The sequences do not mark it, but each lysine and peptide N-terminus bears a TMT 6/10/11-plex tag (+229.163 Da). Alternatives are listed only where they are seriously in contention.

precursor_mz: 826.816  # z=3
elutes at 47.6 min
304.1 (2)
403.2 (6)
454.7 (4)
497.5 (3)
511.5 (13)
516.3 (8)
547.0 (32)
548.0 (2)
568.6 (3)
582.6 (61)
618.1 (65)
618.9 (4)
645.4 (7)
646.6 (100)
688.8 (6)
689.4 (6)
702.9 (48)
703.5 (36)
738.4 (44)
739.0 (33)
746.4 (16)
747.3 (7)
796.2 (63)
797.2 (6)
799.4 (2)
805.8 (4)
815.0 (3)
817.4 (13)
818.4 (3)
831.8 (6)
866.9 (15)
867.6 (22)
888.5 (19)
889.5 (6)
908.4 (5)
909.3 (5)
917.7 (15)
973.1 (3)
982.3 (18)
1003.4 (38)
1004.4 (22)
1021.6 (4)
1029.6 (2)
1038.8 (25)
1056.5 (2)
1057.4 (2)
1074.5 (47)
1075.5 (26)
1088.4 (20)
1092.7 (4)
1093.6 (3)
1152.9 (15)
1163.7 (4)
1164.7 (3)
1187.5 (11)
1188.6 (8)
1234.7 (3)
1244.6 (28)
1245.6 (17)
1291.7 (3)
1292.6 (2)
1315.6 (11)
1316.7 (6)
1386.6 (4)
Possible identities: {"LRAPGALLAAAGLADAATEIVER": 0.99}
PTMs: only the fixed ones
Calculated monoisotopic mass: 2477.4169 Da
Share of listed intensity explained: 85%
Bond coverage: 15 of 22
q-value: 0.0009
Species: Homo sapiens
Observed mass: 2477.426 Da
Order not fixed by the main ion series: L1-L8
Ions assigned: {"y2": 304.1, "y3": 403.2, "b8^2+": 511.5, "y4": 516.3, "b9^2+": 547.0, "b10^2+": 582.6, "b11^2+": 618.1, "y5": 645.4, "b12^2+": 646.6, "b13^2+": 702.9, "b14^2+": 738.4, "y6": 746.4, "y6 M+1": 747.3, "b15^2+": 796.2, "y7-H2O": 799.4, "y7": 817.4, "y7 M+1": 818.4, "b17^2+": 866.9, "y8": 888.5, "y8 M+1": 889.5, "b18^2+": 917.7, "b19-H2O^2+": 973.1, "b19^2+": 982.3, "y9": 1003.4, "y9 M+1": 1004.4, "b8": 1021.6, "b20-H2O^2+": 1029.6, "b20^2+": 1038.8, "y10-H2O": 1056.5, "y10": 1074.5, "y10 M+1": 1075.5, "b21^2+": 1088.4, "b9": 1092.7, "b9 M+1": 1093.6, "b22^2+": 1152.9, "b10": 1163.7, "b10 M+1": 1164.7, "y11": 1187.5, "y11 M+1": 1188.6, "b11": 1234.7, "y12": 1244.6, "y12 M+1": 1245.6, "b12": 1291.7, "b12 M+1": 1292.6, "y13": 1315.6, "y13 M+1": 1316.7, "y14": 1386.6}

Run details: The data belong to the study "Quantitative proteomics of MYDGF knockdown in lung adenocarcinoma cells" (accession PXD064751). The sample originates from Homo sapiens. Proteolysis: trypsin. Fragmentation: CID; instrument: Orbitrap Fusion Lumos. MS2 resolution: low (0.5 m/z tolerance).